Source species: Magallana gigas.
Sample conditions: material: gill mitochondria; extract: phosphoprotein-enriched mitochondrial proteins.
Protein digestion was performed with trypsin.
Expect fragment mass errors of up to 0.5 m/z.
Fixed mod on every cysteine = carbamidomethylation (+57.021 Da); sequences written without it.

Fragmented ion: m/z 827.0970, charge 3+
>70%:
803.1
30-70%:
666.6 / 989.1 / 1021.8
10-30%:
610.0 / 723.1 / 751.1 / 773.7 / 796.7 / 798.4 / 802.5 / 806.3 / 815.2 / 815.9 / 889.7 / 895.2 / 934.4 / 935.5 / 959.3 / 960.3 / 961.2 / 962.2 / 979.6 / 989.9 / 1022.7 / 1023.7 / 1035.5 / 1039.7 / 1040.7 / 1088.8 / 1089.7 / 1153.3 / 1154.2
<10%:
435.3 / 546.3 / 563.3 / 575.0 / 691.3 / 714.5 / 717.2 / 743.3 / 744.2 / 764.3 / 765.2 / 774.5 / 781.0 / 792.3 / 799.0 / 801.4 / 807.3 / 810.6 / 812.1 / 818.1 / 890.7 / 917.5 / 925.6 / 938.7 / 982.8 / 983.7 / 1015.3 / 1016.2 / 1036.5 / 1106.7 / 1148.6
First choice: QLM[+15.9949]GIHGLIPAAIITQDQQMER (secure, 99%)
Modified residues: oxidation on M3
Theoretical neutral mass: 2478.2723 Da
Bond coverage: 12 of 21
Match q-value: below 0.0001
Measured neutral mass: 2478.269 Da
Identified fragments:
435.3 → y3+
563.3 → y4+
691.3 → y5+
806.3 → y6+
934.4 → y7+
1035.5 → y8+
1148.6 → y9+
751.1 → y13++
961.2 → y17++
979.6 → b9+
610.0 → b12++
723.1 → b14++
773.7 → b15++
895.2 → b17++
959.3 → b18++
1088.8 → b20++
1153.3 → b21++
917.5 → y7-NH3+
666.6 → b13++ or y11++
807.3 → y6+ M+1
935.5 → y7+ M+1
1036.5 → y8+ M+1